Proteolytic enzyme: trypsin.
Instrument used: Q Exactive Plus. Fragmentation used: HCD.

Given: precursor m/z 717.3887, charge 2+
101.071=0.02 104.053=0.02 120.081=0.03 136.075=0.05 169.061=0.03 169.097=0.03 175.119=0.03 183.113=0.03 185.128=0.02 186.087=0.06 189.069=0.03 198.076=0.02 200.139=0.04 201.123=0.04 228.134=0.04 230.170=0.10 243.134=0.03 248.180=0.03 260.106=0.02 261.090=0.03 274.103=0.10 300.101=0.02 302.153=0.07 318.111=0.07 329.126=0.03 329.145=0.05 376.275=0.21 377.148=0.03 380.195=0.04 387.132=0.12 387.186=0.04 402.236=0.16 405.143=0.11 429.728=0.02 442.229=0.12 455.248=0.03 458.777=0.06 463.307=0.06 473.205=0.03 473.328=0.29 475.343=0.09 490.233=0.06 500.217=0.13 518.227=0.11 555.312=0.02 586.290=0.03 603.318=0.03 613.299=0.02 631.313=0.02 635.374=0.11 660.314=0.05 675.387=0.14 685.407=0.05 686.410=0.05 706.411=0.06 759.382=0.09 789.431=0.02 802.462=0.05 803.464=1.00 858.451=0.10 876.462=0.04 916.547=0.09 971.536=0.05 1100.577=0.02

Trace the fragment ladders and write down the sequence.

Precursor: m/z 717.3887; charge: 2+; neutral mass: 1432.763 Da.

Reading the y ions from the C-terminus, with water plus a proton (19.018) as the start:
y1 376.275: +357.257 = K(+229.16)
y2 475.343: +99.068 = V
y3 635.374: +160.031 = C(+57.02)
y4 706.411: +71.037 = A
y5 803.464: +97.053 = P
y6 916.547: +113.083 = L/I
From the last y ion up to MH+: 517.22 = an unread stretch

b series | from N-terminus | start H+ (1.007):
b2 201.123: +200.116 = a gap that fits L/I + S, or T + V (order open)
b? 387.186: +186.063 = a gap that fits W, or A + D, or E + G (order open)
b? 518.227: +131.041 = M
b? 631.313: +113.086 = L/I

Putting the steps together: [gap 200.116][gap 186.063]MLPAC[Carbamidomethyl]VK[TMT6plex]. This is not a full sequence. Any L could be I.

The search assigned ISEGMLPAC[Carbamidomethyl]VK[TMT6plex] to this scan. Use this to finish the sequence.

IS weighs 200.116, for the gap of 200.116.
EG weighs 186.064, for the gap of 186.063.
Calculated mass 1432.762 Da; observed 1432.763 Da.

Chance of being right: 0.99
Explained peaks: [(376.275, "y1 +K[TMT6plex]"), (475.343, "y2 +V"), (635.374, "y3 +C[Carbamidomethyl]"), (706.411, "y4 +A"), (803.464, "y5 +P"), (402.236, "y5^2"), (916.547, "y6 +L"), (458.777, "y6^2"), (201.123, "b2 +IS"), (387.186, "b4 +EG"), (518.227, "b5 +M"), (631.313, "b6 +L"), (183.113, "b2-H2O"), (500.217, "b5-H2O"), (613.299, "b6-H2O"), (490.233, "a5"), (603.318, "a6"), (169.097, "int PA"), (189.069, "int GM"), (260.106, "int C[Carbamidomethyl]V"), (274.103, "int SEG"), (300.101, "int EGM-H2O"), (302.153, "int GML"), (318.111, "int EGM"), (329.126, "int PAC[Carbamidomethyl]"), (405.143, "int SEGM"), (104.053, "Imm-M"), (230.170, "intact tag")]